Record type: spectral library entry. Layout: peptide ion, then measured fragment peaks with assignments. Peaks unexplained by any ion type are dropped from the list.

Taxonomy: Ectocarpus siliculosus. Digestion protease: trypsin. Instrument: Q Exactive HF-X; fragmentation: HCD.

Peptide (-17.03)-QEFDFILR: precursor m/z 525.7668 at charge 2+
84.045:0.083 [a1]
86.097:0.306 [immonium L/I]
102.055:0.033 [immonium E]
120.081:1.000 [immonium F]
158.091:0.024 [y1-NH3]
175.119:0.314 [y1]
199.180:0.027 [internal-IL-CO]
213.087:0.056 [a2]
227.175:0.028 [internal-IL]
235.107:0.085 [internal-FD-CO]
241.082:0.079 [b2]
261.159:0.033 [internal-FI]
263.103:0.255 [internal-FD]
271.176:0.056 [y2-NH3]
288.203:0.398 [y2]
388.150:0.064 [b3]
401.287:0.317 [y3]
475.180:0.023 [a4]
503.179:0.135 [b4]
548.355:0.377 [y4]
645.371:0.029 [y5-H2O]
663.383:0.309 [y5]
810.450:0.075 [y6]
Assignment confidence: 99%

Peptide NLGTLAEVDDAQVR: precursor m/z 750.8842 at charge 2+
158.092:0.056 [y1-NH3]
159.076:0.072 [internal-GT]
175.119:0.205 [y1]
200.139:1.000 [a2]
211.107:0.067 [b2-NH3]
228.134:0.766 [b2]
254.151:0.178 [internal-LGT-H2O]
268.129:0.039 [b3-NH3]
272.160:0.090 [internal-LGT]
274.188:0.054 [y2]
285.155:0.177 [b3]
368.192:0.292 [b4-H2O]
369.181:0.083 [b4-NH3]
386.203:0.229 [b4]
402.246:0.039 [y3]
473.283:0.299 [y4]
481.276:0.098 [b5-H2O]
553.300:0.089 [b6-NH3]
588.310:0.214 [y5]
628.313:0.039 [y12-H2O^2]
703.335:0.313 [y6]
802.404:0.387 [y7]
913.440:0.046 [y8-H2O]
931.446:0.542 [y8]
1002.484:0.836 [y9]
1115.567:0.352 [y10]
1216.615:0.133 [y11]
1255.629:0.059 [y12-H2O]
1273.637:0.445 [y12]
Assignment confidence: 99%

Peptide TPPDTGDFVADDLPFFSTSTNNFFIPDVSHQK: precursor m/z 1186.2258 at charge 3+
245.128:0.078 [internal-PF]
392.197:0.045 [internal-PFF]
411.187:0.069 [b4]
412.229:0.051 [y3]
499.266:0.102 [y4]
583.238:0.052 [internal-PPDTGD]
598.332:0.115 [y5]
664.302:0.069 [internal-PDVSHQ]
684.286:0.061 [b7]
792.394:0.075 [y7-H2O]
810.410:1.000 [y7]
923.494:0.207 [y8]
930.432:0.097 [b9]
1001.456:0.055 [b10]
1070.558:0.250 [y9]
1098.529:0.057 [y19-NH3^2]
1107.024:0.050 [y19^2]
1107.523:0.081 [y19^2 iso1]
1217.632:0.111 [y10]
1231.512:0.168 [b12]
1326.589:0.155 [b13-H2O]
1331.665:0.093 [y11]
1344.596:0.339 [b13]
1445.699:0.096 [y12]
1546.778:0.084 [y13]
1588.701:0.065 [b15]
1633.791:0.101 [y14]
1679.768:0.072 [y30^2]
1735.817:0.086 [b16]
1821.847:0.076 [y16]
2213.051:0.047 [y19]
Assignment confidence: 99%

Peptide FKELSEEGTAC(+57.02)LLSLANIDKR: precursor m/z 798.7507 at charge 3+
175.119:0.572 [y1]
276.170:0.309 [b2]
303.213:0.629 [y2]
405.215:0.214 [b3]
645.374:0.188 [y5]
716.409:0.509 [y6]
829.495:0.308 [y7]
916.522:1.000 [y8]
938.982:0.316 [y17^2]
995.532:0.232 [y18^2]
1011.612:0.173 [y9-H2O]
1012.608:0.174 [y9-H2O iso1]
1029.615:0.478 [y9]
1060.040:0.250 [y19^2]
1092.529:0.245 [b10]
Assignment confidence: 99%

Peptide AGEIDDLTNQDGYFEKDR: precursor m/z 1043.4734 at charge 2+
175.119:0.505 [y1]
187.071:0.112 [internal-GE]
230.114:0.080 [a3]
258.109:1.000 [b3]
290.146:0.257 [y2]
300.156:0.097 [internal-GEI]
343.198:0.193 [a4]
344.146:0.199 [internal-IDD]
371.193:0.200 [b4]
415.183:0.121 [internal-GEID]
418.242:0.335 [y3]
468.207:0.076 [b5-H2O]
486.220:0.207 [b5]
547.285:0.273 [y4]
583.235:0.201 [b6-H2O]
601.246:0.415 [b6]
686.336:0.122 [a7]
686.811:0.086 [y11^2]
687.316:0.095 [y11^2 iso1]
694.352:0.356 [y5]
696.319:0.082 [b7-H2O]
714.331:0.172 [b7]
743.352:0.159 [y12^2]
797.369:0.125 [b8-H2O]
800.866:0.218 [y13^2]
815.380:0.103 [b8]
857.415:0.107 [y6]
858.385:0.185 [y14^2]
906.414:0.068 [y15-NH3^2]
914.437:0.994 [y7]
914.914:0.173 [y15^2]
979.447:0.063 [y16^2]
1007.956:0.063 [y17^2]
1008.454:0.103 [y17^2 iso1]
1029.464:0.532 [y8]
1034.466:0.255 [p-H2O^2]
1034.964:0.504 [p-NH3^2]
1057.474:0.072 [b10]
1140.496:0.104 [y9-NH3]
1157.525:0.312 [y9]
1172.506:0.083 [b11]
1254.540:0.133 [y10-NH3]
1271.566:0.699 [y10]
1355.590:0.169 [y11-NH3]
1372.614:0.935 [y11]
1468.679:0.067 [y12-NH3]
1485.698:0.288 [y12]
1600.724:0.229 [y13]
1698.731:0.124 [y14-NH3]
1715.754:0.384 [y14]
Assignment confidence: 99%

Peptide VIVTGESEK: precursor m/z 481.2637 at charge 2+
72.082:0.397 [immonium V]
74.061:0.038 [immonium T]
84.045:0.044 [immonium E-H2O]
84.081:0.274 [immonium K-NH3]
86.097:0.592 [immonium L/I]
102.055:0.091 [immonium E]
129.103:0.454 [y1-H2O]
130.087:0.229 [y1-NH3]
131.082:0.228 [internal-TG-CO]
147.113:0.345 [y1]
159.077:0.137 [internal-TG]
173.129:0.039 [internal-VT-CO]
185.165:1.000 [a2]
201.123:0.079 [internal-VT]
213.160:0.448 [b2]
217.083:0.027 [internal-ES]
258.146:0.033 [y2-H2O]
276.155:0.042 [y2]
288.119:0.028 [internal-TGE]
363.188:0.118 [y3]
549.252:0.134 [y5]
650.302:0.272 [y6]
731.354:0.027 [y7-H2O]
749.369:0.501 [y7]
862.450:0.032 [y8]
Assignment confidence: 99%